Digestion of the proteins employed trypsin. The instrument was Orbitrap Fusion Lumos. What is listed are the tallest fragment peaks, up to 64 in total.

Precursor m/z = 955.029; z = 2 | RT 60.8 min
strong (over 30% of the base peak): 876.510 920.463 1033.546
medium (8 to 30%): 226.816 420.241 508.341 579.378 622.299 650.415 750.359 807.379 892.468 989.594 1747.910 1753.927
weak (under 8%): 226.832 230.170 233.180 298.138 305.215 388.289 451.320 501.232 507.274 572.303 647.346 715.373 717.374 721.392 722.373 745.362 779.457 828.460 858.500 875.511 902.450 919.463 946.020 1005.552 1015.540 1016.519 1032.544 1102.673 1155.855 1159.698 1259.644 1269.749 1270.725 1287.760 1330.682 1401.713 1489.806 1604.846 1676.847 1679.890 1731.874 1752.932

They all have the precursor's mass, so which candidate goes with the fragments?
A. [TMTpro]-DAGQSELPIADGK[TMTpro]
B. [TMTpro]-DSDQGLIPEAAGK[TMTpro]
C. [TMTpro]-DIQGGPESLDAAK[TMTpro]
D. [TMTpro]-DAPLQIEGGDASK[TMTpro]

The answer is [TMTpro]-DSDQGLIPEAAGK[TMTpro], option B.

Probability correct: 0.99
Fragment assignments: y6+ 876.51 | b7+ 1033.55 | b6+ 920.46 | b3+ 622.30 | b5+ 807.38 | y2+ 508.34 | a6+ 892.47 | y4+ 650.42 | b1+ 420.24 | y3+ 579.38 | y7+ 989.59 | b4+ 750.36 | y1+ 451.32 | a7+ 1005.55 | y10+ 1287.76 | y9+ 1159.70 | prec-H2O++ 946.02 | b9+ 1259.64 | b2+ 507.27 | cleaved tag 305.22 | y12+ 1489.81 | y6-H2O+ 858.50 | b11+ 1401.71 | y8+ 1102.67 | y5+ 779.46 | b10+ 1330.68 | b7-H2O+ 1015.54 | b6-H2O+ 902.45 | y10-NH3+ 1270.73 | PEA internal 298.14 | b7-NH3+ 1016.52 | y10-H2O+ 1269.75